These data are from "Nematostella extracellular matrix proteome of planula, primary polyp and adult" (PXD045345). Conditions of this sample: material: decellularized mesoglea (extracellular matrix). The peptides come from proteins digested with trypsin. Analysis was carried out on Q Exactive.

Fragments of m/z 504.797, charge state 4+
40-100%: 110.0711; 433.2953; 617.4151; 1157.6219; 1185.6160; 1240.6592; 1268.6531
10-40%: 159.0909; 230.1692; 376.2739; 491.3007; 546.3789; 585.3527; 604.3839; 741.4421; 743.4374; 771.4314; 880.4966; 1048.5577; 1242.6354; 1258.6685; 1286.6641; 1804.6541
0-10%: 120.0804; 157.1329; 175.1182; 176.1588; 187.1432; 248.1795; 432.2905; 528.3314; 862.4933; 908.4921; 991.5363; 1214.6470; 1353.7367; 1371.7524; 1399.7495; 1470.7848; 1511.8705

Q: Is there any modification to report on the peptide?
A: Yes, it carries a TMT 6/10/11-plex tag on the N-terminus and a TMT 6/10/11-plex tag on K14.

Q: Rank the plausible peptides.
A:
  [+229.1629]-FTLRDEGHTIAIGK[+229.1629], probability 99%

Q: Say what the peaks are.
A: 110.0711 imm H, 433.2953 y2, 1157.6219 a8, 1268.6531 b9-H2O, 1185.6160 b8, 617.4151 y4, 230.1692 tag ion, 1048.5577 b7, 376.2739 y1, 1286.6641 b9, 546.3789 y3, 1258.6685 a9, 862.4933 b5, 991.5363 b6, 1470.7848 b11, 1371.7524 a10, 1399.7495 b10, 120.0804 imm F

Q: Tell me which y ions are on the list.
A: y1, y2, y3 and y4.

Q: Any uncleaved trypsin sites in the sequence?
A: 1 in total, after R4.